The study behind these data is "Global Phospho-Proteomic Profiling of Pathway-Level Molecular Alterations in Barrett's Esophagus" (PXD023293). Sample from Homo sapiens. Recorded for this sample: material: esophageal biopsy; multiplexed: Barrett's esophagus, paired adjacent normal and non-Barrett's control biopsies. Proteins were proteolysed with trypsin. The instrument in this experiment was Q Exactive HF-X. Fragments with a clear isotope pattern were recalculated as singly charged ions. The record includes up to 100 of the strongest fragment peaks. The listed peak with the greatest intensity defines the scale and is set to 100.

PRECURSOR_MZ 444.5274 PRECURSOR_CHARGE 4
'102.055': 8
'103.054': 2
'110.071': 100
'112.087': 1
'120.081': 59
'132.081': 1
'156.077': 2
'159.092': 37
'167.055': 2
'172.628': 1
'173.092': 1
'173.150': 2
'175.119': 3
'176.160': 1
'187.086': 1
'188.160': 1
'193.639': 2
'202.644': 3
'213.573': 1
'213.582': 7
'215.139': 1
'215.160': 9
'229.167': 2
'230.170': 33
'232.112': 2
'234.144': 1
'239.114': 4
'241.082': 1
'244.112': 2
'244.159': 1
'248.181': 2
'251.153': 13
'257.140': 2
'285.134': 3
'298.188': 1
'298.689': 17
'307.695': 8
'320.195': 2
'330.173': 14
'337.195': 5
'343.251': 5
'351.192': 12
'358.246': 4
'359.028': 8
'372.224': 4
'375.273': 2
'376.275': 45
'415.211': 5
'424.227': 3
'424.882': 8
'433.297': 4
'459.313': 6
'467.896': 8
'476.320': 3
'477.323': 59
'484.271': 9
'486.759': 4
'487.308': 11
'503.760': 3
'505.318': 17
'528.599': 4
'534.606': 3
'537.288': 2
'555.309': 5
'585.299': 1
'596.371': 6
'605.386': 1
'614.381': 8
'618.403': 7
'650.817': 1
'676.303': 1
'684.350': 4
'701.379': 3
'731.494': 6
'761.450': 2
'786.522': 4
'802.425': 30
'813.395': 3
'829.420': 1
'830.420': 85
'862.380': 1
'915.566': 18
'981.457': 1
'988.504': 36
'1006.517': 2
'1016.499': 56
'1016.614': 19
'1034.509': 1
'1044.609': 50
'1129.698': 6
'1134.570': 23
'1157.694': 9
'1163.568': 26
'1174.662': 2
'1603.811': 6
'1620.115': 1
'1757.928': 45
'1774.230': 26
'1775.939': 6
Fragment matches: y1 +K[TMT6plex] at 376.275, y2 +E at 505.318, y3 +L at 618.403, b3^2 +[TMT6plex]-GAK[TMT6plex] at 358.246, b4 +A at 786.522, b5 +E at 915.566, b6 +E at 1044.609, b7 +I at 1157.694, y2-H2O at 487.308, y2-H2O^2 at 244.159, a6 at 1016.614, a7 at 1129.698, Imm-E at 102.055, intact tag at 230.170
Call: [TMT6plex]-GAK[TMT6plex]AEEILEK[TMT6plex]
Chance of being right: 0.99
Modified residues: a TMT 6/10/11-plex tag on the N-terminus, a TMT 6/10/11-plex tag on K3 and a TMT 6/10/11-plex tag on K10; Formula: C71[13C]12H142N15[15N]3O23; Theoretical neutral mass: 1774.0809 Da; Share of listed intensity explained: 21%; Cleavages seen: 7 of 9; Protein match: Large ribosomal subunit protein uL5 (RPL11, P62913); Location: 76-85; Measured neutral mass: 1774.080 Da; Residues whose order the peaks leave open: G1-K3